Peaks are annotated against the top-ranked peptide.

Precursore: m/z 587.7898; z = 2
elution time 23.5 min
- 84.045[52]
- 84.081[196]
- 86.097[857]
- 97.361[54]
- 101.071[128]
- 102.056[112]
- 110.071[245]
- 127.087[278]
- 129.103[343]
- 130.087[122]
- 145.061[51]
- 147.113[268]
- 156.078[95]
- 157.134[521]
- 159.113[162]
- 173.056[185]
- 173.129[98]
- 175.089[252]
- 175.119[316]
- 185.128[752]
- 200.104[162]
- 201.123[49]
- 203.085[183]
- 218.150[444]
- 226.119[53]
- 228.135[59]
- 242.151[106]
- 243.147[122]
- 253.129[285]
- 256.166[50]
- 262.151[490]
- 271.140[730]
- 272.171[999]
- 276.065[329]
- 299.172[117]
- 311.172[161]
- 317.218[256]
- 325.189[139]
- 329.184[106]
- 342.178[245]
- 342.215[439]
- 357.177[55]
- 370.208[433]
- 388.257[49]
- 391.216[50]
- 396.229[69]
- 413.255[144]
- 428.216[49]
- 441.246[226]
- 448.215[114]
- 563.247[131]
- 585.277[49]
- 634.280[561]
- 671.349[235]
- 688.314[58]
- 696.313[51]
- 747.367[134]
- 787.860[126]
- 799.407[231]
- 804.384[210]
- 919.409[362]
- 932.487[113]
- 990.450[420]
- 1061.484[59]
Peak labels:
175.119 y1
262.151 y2
448.215 y4
563.247 y5
634.280 y6
747.367 y7
804.384 y8
919.409 y9
990.450 y10
1061.484 y11
185.128 b2
256.166 b3
428.216 b5
157.134 a2
242.151 int GIA
357.177 int AN(deam)GI
86.097 imm. L/I
Proposed peptides:
1. LAAN(deam)GIADADSR, very strong, 99%
Modified residues: deamidation on N4
Molecular formula: C47H79N15O20
Monoisotopic mass: 1173.5626 Da
Intensity explained: 36%
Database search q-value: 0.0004
From protein: Glucose-6-phosphate 1-dehydrogenase (zwf, A1B3F0)
Location: 148-159
Protein's organism: Paracoccus denitrificans
Residues whose order the peaks leave open: A9-D10

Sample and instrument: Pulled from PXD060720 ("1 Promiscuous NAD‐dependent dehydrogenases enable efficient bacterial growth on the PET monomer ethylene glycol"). The sample was taken from Paracoccus denitrificans SD1. Cell pellets lysed in detergent with heat and sonication, reduced (TCEP), alkylated (iodoacetamide), SP3 cleanup and tryptic digest, C18 desalting; nanoLC C18 reversed-phase, Orbitrap, data-independent acquisition. Sample details: material: cells. Digestion: trypsin. Setup: Orbitrap Exploris 480, HCD.